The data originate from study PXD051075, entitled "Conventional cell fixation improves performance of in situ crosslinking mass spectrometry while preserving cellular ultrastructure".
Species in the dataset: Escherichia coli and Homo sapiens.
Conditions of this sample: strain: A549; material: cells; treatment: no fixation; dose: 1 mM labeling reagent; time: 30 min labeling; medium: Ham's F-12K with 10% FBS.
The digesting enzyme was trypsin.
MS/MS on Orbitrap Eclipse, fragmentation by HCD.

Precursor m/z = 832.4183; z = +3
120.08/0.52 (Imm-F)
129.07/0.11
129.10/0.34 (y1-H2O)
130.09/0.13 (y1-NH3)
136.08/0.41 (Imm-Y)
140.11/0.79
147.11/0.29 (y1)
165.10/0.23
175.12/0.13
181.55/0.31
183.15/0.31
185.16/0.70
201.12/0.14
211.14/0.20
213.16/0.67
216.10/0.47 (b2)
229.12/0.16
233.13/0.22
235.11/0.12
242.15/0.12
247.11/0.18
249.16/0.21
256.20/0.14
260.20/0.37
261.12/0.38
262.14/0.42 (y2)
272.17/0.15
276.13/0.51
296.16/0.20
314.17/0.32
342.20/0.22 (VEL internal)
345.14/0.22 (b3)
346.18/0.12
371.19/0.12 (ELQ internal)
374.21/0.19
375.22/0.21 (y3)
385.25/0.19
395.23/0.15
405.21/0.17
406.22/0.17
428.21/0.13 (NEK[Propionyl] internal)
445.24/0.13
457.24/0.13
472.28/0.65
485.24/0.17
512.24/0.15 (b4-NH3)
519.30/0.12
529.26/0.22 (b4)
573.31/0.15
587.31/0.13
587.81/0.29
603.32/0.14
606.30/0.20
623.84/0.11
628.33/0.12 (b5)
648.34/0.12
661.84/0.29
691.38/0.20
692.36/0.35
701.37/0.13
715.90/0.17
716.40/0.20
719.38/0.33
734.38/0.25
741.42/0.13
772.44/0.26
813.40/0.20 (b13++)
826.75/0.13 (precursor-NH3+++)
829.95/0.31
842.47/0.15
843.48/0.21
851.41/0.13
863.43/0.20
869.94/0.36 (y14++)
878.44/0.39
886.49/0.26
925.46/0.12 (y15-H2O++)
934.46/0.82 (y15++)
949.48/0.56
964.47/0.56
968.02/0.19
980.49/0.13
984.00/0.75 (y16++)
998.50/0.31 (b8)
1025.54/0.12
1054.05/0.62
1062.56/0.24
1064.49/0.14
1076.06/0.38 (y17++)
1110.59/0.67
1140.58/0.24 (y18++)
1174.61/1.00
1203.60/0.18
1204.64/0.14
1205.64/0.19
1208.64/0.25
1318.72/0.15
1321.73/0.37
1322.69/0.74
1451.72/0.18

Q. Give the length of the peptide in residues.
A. It has 20 residues.

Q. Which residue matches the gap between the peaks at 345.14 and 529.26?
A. The distance between the peaks is 184.12, which fits the residue mass of lysine (K) with propionylation, 184.12.

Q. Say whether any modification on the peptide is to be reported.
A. Yes: propionylation on K4.

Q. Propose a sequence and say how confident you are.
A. TNEK[Propionyl]VELQELNDRFANYIDK
Confidence: 90%

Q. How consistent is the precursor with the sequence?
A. Theoretical m/z 832.4186; mass error -0.4 ppm.

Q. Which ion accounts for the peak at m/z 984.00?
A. m/z 984.00 is assigned as y16++, that is, the last 16 residues (VELQELNDRFANYIDK), charge 2+.

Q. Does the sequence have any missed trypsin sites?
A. 1, namely after R13.